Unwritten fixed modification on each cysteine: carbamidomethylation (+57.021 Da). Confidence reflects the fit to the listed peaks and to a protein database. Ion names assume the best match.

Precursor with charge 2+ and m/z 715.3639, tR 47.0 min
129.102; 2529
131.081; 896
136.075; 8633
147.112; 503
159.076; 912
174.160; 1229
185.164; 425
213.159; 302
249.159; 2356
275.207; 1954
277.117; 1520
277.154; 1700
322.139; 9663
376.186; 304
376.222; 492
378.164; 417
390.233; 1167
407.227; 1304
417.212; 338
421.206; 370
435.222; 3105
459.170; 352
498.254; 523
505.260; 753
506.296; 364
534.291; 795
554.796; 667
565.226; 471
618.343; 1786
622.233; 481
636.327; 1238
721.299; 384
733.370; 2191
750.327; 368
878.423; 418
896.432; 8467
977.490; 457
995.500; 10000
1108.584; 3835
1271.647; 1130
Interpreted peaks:
147.112  y1
275.207  y2
390.233  y3
505.260  y4
618.343  y5
733.370  y6
896.432  y7
995.500  y8
498.254  y8 2+
1108.584  y9
554.796  y9 2+
1271.647  y10
636.327  y10 2+
159.076  b2
322.139  b3
435.222  b4
534.291  b5
129.102  y1-H2O
878.423  y7-H2O
977.490  y8-H2O
417.212  b4-H2O
131.081  a2
407.227  a4
506.296  a5
185.164  int. IV-CO
213.159  int. IV
249.159  int. YI-CO
277.154  int. YI
376.222  int. YIV
378.164  int. VYD
459.170  int. DLDD
136.075  imm Y
Candidate peptides:
* SAYIVYDLDDKK (confidence 99%)
Mods: none | Molecular formula: C65H100N14O22 | Calculated monoisotopic mass: 1428.7137 Da | Precursor error: -0.3 ppm | Matched intensity: 93% | Bond coverage: 10 of 11 | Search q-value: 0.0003 | Measured neutral mass: 1428.713 Da

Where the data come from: The sample originates from Candida albicans. Biofilm EVs (20 µg protein) lysed in SDS with sonication, TCA precipitated, SP3 bead cleanup, DTT/IAA, Trypsin/Lys-C digestion; nanoLC (PepMap C18) coupled to Q Exactive, data-dependent MS/MS, Mascot search against Swiss-Prot Fungi. Protease used: trypsin. The spectra were recorded on Q Exactive HF.